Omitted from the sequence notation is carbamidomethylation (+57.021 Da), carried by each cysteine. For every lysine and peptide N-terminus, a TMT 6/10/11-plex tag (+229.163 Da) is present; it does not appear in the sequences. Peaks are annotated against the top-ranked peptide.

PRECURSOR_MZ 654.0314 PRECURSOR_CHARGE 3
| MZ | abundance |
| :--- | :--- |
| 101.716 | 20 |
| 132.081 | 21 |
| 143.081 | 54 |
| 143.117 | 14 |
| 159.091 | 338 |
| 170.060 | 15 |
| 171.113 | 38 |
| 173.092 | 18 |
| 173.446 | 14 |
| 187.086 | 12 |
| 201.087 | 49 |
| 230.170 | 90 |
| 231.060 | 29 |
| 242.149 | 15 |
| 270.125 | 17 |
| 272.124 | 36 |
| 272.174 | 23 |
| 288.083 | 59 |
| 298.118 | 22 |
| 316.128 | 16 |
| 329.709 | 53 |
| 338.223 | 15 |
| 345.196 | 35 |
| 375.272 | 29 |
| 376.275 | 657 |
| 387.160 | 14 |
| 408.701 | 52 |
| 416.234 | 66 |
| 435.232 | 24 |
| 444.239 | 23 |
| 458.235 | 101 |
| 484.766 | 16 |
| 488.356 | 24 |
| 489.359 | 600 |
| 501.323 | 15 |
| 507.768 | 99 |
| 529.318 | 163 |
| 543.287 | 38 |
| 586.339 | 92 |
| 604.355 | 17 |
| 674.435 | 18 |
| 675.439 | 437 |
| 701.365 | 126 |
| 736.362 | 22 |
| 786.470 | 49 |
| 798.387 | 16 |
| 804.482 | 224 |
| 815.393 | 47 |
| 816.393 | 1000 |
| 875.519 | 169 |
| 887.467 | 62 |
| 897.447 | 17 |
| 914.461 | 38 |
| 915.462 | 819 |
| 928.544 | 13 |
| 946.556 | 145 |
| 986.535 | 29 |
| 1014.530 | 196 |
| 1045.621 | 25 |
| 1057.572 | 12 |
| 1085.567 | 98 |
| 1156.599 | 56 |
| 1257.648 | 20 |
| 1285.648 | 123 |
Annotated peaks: AA internal = 143.081 | LG-CO internal = 143.117 | Imm-W = 159.091 | LG internal = 171.113 | AE-CO internal = 173.092 | AE internal = 201.087 | tag ion = 230.170 | N[Deamidated]D internal = 231.060 | ALG internal = 242.149 | AAE internal = 272.124 | GN[Deamidated]D internal = 288.083 | EW-H2O internal = 298.118 | EW internal = 316.128 | y3-NH3++ = 329.709 | y3++ = 338.223 | b1+ = 345.196 | y1+ = 376.275 | b2+ = 416.234 | y2+ = 489.359 | a3+ = 501.323 | b3+ = 529.318 | b4+ = 586.339 | y3+ = 675.439 | b5+ = 701.365 | y4-H2O+ = 786.470 | b6-H2O+ = 798.387 | y4+ = 804.482 | b6+ = 816.393 | y5+ = 875.519 | a7+ = 887.467 | b7-H2O+ = 897.447 | b7+ = 915.462 | y6-H2O+ = 928.544 | y6+ = 946.556 | a8+ = 986.535 | b8+ = 1014.530 | y7+ = 1045.621 | a9+ = 1057.572 | b9+ = 1085.567 | b10+ = 1156.599 | a11+ = 1257.648 | b11+ = 1285.648
Candidates, best first:
  DALGN[Deamidated]DVVAAEWLK 0.99
PTMs: deamidation on N5 | Formula: C83[13C]8H144N18[15N]2O27 | Theoretical neutral mass: 1959.0719 Da | Precursor mass error: +0.2 ppm | Share of listed intensity explained: 90% | Bond coverage: 13 of 13 | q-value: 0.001 | Measured neutral mass: 1959.072 Da

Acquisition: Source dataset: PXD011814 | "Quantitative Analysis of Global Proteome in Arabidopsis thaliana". The sample was taken from Arabidopsis thaliana. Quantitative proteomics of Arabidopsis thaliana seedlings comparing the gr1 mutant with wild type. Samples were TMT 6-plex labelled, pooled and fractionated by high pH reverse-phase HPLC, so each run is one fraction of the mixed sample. Sample details: material: seedling. The digestion used trypsin. Instrument: Q Exactive; fragmentation: HCD.